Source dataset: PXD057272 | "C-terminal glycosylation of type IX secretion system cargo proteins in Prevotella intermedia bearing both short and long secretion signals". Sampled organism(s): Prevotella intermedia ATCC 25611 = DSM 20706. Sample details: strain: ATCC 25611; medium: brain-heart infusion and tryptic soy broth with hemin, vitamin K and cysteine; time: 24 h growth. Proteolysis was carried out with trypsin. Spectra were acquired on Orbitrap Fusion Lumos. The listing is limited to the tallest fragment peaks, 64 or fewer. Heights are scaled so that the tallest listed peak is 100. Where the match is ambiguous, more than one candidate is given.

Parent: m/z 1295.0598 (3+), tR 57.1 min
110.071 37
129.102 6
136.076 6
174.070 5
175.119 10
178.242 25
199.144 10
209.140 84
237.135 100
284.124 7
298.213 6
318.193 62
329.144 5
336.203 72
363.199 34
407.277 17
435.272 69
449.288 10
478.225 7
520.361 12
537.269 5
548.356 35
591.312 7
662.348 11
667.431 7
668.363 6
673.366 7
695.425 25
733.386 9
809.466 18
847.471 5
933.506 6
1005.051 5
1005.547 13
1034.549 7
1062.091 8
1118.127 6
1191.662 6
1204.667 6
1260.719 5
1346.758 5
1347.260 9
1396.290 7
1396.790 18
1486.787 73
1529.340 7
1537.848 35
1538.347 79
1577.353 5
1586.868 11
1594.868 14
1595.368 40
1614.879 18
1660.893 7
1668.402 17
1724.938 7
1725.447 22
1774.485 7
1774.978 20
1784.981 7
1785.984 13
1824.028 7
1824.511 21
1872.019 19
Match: HVVVIFNPADVTALTALIHSGLKPNQLTSLAALDSTR [very likely, 90%]
Molecular formula: C174H288N48O52
Calculated monoisotopic mass: 3882.1367 Da
Mass error: +5.4 ppm
Explained intensity: 88%
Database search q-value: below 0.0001
Fragment annotation: b2 (237.135) | a2 (209.140) | y30++ isotope (1538.347) | y14 (1486.787) | b3 (336.203) | b4 (435.272) | b3-H2O (318.193) | y31++ isotope (1595.368) | imm(H) (110.071) | b5 (548.356) | y30++ (1537.848) | y3 (363.199) | b6 (695.425) | y33++ isotope (1725.447) | y34++ isotope (1774.978) | y18 (1872.019) | y27++ isotope (1396.790) | b7 (809.466) | y15 (1614.879) | y32++ (1668.402) | a4 (407.277) | y31++ (1594.868) | y17 isotope (1785.984) | a5 (520.361) | y6 (662.348) | y1 (175.119) | int(VV) (199.144) | y26++ isotope (1347.260) | y7 (733.386) | b13-H2O++ (673.366) | y33++ (1724.938) | y17 (1784.981) | y4 (478.225) | y10 (1034.549) | y34++ (1774.485) | y35++ (1824.028) | y27++ (1396.290) | a6 (667.431) | int(PAD) (284.124) | y5 (591.312) | y30-NH3++ (1529.340) | y9 (933.506) | b11 (1191.662) | int(VVV) (298.213) | y21++ (1118.127) | y19++ (1005.051) | y26++ (1346.758) | y24++ (1260.719)